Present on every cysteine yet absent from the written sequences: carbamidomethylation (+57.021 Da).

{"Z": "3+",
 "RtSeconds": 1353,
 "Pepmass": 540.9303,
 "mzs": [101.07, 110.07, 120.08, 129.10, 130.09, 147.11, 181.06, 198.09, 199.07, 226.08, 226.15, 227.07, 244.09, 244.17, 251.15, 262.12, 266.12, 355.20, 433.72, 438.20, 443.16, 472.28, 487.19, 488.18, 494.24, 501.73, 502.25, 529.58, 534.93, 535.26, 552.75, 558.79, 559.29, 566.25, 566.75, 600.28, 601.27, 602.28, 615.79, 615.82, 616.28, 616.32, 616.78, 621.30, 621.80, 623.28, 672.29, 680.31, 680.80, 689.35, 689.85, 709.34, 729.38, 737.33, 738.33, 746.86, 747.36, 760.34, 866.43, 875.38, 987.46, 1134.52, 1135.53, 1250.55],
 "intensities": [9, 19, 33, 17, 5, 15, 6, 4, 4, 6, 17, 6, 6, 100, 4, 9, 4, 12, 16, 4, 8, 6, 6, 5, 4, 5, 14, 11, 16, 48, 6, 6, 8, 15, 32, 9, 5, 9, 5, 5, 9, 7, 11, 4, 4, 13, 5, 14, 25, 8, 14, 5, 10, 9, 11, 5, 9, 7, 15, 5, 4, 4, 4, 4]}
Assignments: y1 +K at 147.11, y2 +P at 244.17, y4 +VE at 472.28, y6 +QE at 729.38, y7 +H at 866.43, y7^2 at 433.72, y8^2 +H at 502.25, y9^2 +L at 558.79, y10^2 +N at 615.82, y11^2 +F at 689.35, y12^2 +D at 746.86, b2 +QD at 244.09, y1-H2O at 129.10, y1-NH3 at 130.09, y2-H2O at 226.15, y3-H2O at 355.20, b2-H2O at 226.08, b2-NH3 at 227.07, b4-H2O at 487.19, b4-NH3 at 488.18, b5-H2O at 600.28, b6-H2O at 737.33, b7-NH3 at 875.38, b8-H2O^2 at 501.73, b9-H2O^2 at 566.25, b9-NH3^2 at 566.75, b10-H2O^2 at 615.79, b10-NH3^2 at 616.28, b11-H2O^2 at 680.31, b11-NH3^2 at 680.80, a1 at 101.07, p-H2O^3 at 534.93, p-NH3^3 at 535.26, int. LH at 251.15, int. FN at 262.12, int. HQ at 266.12, int. HQEV at 494.24, imm H at 110.07, imm F at 120.08, y9^2 M+1 at 559.29, y10^2 M+1 at 616.32, b10-NH3^2 M+1 at 616.78, y12^2 M+1 at 747.36
Best match: QDFNLHHQEVEPK
Confidence in the match: secure
Modified residues: none
Share of listed intensity explained: 81%
Cleavages seen: 10 of 12
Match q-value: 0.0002
Measured neutral mass: 1619.769 Da

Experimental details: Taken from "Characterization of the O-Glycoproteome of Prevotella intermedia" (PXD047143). Organism of origin: Prevotella intermedia ATCC 25611 = DSM 20706. Sample details: strain: ATCC 25611. Enzyme used for proteolysis: trypsin. Spectra were acquired on Orbitrap Fusion Lumos.